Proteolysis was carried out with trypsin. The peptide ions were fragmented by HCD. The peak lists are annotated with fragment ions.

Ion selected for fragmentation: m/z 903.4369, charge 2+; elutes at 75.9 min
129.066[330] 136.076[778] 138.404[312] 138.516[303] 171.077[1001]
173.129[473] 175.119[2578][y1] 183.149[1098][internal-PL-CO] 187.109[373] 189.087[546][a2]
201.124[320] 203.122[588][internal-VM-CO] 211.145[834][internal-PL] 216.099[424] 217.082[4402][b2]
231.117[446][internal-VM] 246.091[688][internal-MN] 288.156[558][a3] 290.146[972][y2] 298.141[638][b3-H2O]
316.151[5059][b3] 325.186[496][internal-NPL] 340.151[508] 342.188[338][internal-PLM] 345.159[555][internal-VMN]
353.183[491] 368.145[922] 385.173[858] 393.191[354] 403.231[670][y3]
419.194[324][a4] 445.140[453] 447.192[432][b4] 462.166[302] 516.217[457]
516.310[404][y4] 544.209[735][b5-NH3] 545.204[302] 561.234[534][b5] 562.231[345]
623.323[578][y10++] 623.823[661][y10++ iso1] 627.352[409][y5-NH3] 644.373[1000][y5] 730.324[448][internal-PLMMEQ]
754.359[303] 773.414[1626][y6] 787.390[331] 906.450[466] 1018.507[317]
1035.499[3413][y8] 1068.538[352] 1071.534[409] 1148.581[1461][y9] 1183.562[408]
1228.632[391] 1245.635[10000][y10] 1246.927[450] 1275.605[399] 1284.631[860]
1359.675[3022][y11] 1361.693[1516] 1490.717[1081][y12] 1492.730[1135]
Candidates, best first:
* TDVMNPLMMEQLLDR (prob. 99%)
Molecular formula: C75H128N20O25S3
Precursor error: +3.9 ppm
Intensity explained: 74%
Residues whose order the peaks leave open: T1-D2